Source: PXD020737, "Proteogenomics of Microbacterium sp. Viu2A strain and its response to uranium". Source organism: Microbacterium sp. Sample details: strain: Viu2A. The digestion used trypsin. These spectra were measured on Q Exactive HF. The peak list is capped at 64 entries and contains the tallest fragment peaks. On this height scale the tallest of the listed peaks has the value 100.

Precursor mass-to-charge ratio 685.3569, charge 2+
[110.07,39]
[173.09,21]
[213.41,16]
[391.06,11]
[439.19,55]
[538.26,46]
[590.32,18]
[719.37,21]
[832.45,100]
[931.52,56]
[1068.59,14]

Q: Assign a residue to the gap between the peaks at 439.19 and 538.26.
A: For a gap of 99.07, the match is valine (V), with residue mass 99.07.

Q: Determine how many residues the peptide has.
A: Its length is 12 residues.

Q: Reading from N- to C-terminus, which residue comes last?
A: Residue: lysine (K).

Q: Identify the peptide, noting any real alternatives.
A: TAEHVIESAERK 0.99

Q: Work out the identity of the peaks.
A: {"110.07": "imm(H)", "173.09": "b2", "439.19": "b4", "538.26": "b5", "719.37": "y6", "832.45": "y7", "931.52": "y8", "1068.59": "y9"}